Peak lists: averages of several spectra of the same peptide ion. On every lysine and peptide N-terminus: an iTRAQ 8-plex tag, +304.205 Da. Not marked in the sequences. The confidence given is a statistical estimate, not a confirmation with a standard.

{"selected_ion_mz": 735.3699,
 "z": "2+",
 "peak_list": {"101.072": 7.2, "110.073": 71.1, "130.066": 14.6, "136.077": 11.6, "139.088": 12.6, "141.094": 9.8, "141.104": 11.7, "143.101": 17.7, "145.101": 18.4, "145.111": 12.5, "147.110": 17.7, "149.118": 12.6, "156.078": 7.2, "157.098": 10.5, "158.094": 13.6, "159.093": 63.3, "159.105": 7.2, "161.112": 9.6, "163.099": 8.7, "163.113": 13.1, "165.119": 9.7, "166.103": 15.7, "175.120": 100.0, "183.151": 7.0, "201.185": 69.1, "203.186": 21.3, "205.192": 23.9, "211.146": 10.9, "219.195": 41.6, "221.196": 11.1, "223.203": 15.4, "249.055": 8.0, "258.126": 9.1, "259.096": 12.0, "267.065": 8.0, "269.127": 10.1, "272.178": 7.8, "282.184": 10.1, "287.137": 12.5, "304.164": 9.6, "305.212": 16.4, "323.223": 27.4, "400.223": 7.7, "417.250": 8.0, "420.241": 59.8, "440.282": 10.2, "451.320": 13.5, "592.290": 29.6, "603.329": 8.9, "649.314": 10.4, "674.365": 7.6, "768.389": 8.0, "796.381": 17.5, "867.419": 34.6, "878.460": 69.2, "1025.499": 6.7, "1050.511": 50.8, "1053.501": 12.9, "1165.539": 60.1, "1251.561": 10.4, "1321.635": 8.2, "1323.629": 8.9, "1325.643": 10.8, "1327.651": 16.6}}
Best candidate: DGDGFAWIER (secure, 99%)
Mods: only the fixed ones | Molecular formula: C59[13C]7H96N17[15N]O20 | Bonds covered: 8 of 9 | From protein: tRNA-modifying protein YgfZ (ygfZ, P0ADE8)
Explained peaks:
m/z 158.094: y1-NH3
m/z 159.093: imm W
m/z 175.120: y1
m/z 258.126: AW internal
m/z 287.137: y2-NH3
m/z 304.164: y2
m/z 305.212: tag ion
m/z 400.223: y3-NH3
m/z 417.250: y3
m/z 420.241: b1
m/z 592.290: b3
m/z 603.329: y4
m/z 649.314: b4
m/z 674.365: y5
m/z 768.389: a5
m/z 796.381: b5
m/z 867.419: b6
m/z 878.460: y7
m/z 1025.499: a7
m/z 1050.511: y9
m/z 1053.501: b7

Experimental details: The sample was prepared from Escherichia coli. Acquired with HCD fragmentation.